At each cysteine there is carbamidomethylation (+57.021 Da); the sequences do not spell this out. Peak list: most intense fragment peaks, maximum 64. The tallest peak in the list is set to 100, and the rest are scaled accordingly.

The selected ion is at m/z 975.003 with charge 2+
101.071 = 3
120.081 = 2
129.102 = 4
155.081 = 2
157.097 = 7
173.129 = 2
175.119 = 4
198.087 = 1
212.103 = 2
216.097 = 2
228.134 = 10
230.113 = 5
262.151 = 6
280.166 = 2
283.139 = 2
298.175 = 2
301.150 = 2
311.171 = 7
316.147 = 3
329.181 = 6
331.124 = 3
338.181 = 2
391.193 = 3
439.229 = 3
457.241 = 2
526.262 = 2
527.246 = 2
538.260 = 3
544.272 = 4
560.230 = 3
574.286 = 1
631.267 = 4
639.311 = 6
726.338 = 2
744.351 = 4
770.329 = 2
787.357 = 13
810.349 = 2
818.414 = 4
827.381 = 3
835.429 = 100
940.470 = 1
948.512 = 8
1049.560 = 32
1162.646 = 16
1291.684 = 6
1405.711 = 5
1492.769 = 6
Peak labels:
175.119  y1
262.151  y2
391.193  y3
538.260  y4
639.311  y5
835.429  y7
948.512  y8
1049.560  y9
1162.646  y10
1291.684  y11
1492.769  y13
157.097  b1
228.134  b2
329.181  b3
457.241  b4
544.272  b5
787.357  b7
311.171  b3-H2O
439.229  b4-H2O
526.262  b5-H2O
527.246  b5-NH3
770.329  b7-NH3
129.102  a1
198.087  internal-QS-H2O
212.103  internal-TQ-H2O
216.097  internal-QS
230.113  internal-TQ
280.166  internal-PVT-H2O
283.139  internal-ATQ-H2O
298.175  internal-PVT
301.150  internal-ATQ
331.124  internal-SNE
574.286  internal-PVTFE
101.071  imm(Q)
120.081  imm(F)
Sequences that fit:
- [Carbamyl]-LATQSNEITIPVTFESR	85%
- none of these	15%
Formula: C84H137N23O30 | Monoisotopic mass: 1947.9902 Da | Intensity explained: 89% | Cleavages seen: 15 of 16 | Observed mass: 1947.991 Da

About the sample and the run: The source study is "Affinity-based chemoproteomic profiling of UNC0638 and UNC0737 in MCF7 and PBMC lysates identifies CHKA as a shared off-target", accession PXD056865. The specimen is from Homo sapiens. Sample details: strain: MCF7; material: whole cell lysate; extract: affinity pull-down on immobilised UNC0965 (biotinylated UNC0638). Protein digestion was performed with trypsin. The instrument used was Q Exactive. Peaks come from MaxQuant's processed lists, in which most multiply charged fragments are given as 1+.